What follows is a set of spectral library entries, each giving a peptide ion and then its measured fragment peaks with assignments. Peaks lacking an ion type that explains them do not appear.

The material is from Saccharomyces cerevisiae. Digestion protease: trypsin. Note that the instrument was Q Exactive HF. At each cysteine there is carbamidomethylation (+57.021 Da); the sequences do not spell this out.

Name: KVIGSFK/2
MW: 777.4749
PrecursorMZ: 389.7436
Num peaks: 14
84.081 999 imm K-NH3
101.108 42 a1
120.081 186 imm F
129.102 609 y1-H2O
147.113 201 y1
210.160 13 b2-H2O
211.144 35 b2-NH3
240.134 43 IGS-H2O internal
258.144 74 IGS internal
294.181 105 y2
381.213 43 y3
420.224 36 y4-H2O
438.234 89 y4
551.319 57 y5
Confidence in the match: firm, 99%

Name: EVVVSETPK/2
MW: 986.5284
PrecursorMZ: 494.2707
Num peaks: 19
70.066 227 imm P
72.081 999 imm V
84.081 322 imm K-NH3
102.055 165 a1
129.102 466 y1-H2O
147.113 445 y1
187.108 50 VS internal
201.123 805 a2
211.108 47 b2-H2O
226.155 166 y2-H2O
229.118 148 b2
244.166 592 y2
310.175 85 b3-H2O
318.130 46 SET internal
345.213 110 y3
543.278 49 y5-H2O
561.288 219 y5
660.356 128 y6
759.422 54 y7
Confidence in the match: firm, 99%